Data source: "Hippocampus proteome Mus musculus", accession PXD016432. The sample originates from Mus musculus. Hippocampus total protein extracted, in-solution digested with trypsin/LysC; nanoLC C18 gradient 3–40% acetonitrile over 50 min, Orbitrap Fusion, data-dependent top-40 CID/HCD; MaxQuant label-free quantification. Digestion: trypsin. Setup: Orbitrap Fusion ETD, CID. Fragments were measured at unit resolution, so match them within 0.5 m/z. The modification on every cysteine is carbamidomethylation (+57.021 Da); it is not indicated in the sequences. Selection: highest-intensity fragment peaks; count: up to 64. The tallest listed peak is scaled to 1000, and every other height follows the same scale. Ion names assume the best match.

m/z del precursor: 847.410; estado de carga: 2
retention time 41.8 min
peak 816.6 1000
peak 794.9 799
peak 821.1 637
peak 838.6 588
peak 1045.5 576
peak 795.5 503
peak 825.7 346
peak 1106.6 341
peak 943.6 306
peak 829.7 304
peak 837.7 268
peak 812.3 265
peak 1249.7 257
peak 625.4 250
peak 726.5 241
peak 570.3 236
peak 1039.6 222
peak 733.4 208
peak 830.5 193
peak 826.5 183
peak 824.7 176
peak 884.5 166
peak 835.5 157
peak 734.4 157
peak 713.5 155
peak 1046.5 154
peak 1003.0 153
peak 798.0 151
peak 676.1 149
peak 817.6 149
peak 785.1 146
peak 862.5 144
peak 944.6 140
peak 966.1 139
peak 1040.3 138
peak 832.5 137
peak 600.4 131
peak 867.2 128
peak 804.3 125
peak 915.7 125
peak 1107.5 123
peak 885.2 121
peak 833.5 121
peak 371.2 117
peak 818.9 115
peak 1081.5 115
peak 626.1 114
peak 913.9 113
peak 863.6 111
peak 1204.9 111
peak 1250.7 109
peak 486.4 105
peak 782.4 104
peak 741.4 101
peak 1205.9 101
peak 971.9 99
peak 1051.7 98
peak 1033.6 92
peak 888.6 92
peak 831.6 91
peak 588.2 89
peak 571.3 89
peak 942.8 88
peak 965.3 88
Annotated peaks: none
Hits: no reliable match